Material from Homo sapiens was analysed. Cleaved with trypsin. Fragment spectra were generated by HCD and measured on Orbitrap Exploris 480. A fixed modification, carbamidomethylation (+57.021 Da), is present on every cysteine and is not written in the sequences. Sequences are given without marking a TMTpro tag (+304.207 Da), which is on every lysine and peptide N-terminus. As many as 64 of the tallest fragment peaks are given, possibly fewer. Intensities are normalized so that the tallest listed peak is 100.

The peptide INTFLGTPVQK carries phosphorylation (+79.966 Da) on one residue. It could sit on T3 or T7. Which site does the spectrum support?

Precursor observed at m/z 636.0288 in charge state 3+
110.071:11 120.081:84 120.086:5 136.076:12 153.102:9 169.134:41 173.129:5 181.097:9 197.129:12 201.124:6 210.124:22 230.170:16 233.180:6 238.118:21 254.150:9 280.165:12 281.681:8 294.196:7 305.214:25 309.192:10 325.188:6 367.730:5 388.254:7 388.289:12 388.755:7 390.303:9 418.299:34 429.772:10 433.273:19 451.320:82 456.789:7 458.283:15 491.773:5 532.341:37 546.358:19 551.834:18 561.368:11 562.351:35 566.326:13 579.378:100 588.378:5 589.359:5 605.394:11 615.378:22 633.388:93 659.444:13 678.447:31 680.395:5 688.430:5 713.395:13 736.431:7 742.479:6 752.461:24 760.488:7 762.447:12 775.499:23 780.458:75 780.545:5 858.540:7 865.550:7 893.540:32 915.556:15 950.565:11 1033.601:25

So it is T7: INTFLGT(ph)PVQK. Compatible with b(3) at 633.388, b(4) at 780.458 and b(5) at 893.540: T7. Not compatible: T3.

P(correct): 0.99
Ion assignments:
y(2): 579.38
b(3): 633.39
imm(F): 120.08
y(1): 451.32
b(4): 780.46
internal PV-CO: 169.13
b(2): 532.34
y(2)-NH3: 562.35
b(1): 418.30
b(5): 893.54
y(3): 678.45
intact tag: 305.21
b(7)-H3PO4: 1033.60
a(4): 752.46
y(4): 775.50
b(3)-H2O: 615.38
y(6)-H3PO4: 915.56
y(6)-H3PO4²⁺: 458.28
internal PV: 197.13
b(4)-H2O: 762.45
y(2)-H2O: 561.37
a(3): 605.39
b(6): 950.57
y(5)-H3PO4²⁺: 429.77
a(1): 390.30
y(2)-NH3²⁺: 281.68
y(5)-H3PO4: 858.54
y(4)²⁺: 388.25
a(5): 865.55
internal PVQ: 325.19